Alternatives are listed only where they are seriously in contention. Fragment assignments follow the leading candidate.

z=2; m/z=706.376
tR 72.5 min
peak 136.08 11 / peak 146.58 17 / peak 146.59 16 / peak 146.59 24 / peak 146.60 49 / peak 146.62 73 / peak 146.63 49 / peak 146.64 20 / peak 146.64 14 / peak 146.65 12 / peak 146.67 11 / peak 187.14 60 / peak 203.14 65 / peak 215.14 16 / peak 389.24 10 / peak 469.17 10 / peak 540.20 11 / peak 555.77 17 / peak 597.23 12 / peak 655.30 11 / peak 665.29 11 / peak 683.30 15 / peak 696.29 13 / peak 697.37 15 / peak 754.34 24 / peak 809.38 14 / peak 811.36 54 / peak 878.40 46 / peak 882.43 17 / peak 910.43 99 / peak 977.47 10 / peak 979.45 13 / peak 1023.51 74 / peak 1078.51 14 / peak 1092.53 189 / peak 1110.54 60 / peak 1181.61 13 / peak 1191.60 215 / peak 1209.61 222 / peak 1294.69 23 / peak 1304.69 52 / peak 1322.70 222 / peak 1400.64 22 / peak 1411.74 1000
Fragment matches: {"y2 +LA": 203.14, "y4 +SV": 389.24, "b2 +TL": 215.14, "b6": 683.30, "b7 +A": 754.34, "b8 +G": 811.36, "b9 +V": 910.43, "b10 +I": 1023.51, "b11 +S": 1110.54, "b11^2+": 555.77, "b12 +V": 1209.61, "b13 +L": 1322.70, "b6-H2O": 665.29, "b11-H2O": 1092.53, "b12-H2O": 1191.60, "b13-H2O": 1304.69, "a2": 187.14, "a6": 655.30, "a9": 882.43, "a13": 1294.69, "parent-H2O^2+": 697.37, "parent": 1411.74, "int SDEH": 469.17}
First choice: TLSDEHAGVISVLA - 99%
Modifications: none
Formula: C61H102N16O22
Explained intensity: 84%
Cleavages seen: 9 of 13
Species: Homo sapiens
Neutral mass: 1410.737 Da
Order not fixed by the main ion series: T1-L2, S3-H6

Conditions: Taxonomy: Homo sapiens. The sample: run type: fraction series; strain: SK-N-MC expressing HLA-A*02:01; material: cells; health: Ewing sarcoma; treatment: untreated; extract: HLA class I peptides (bb7.2 immunoprecipitation); fraction: 4. Digestion protocol: none (no protease). The experiment used Orbitrap Fusion as its mass spectrometer.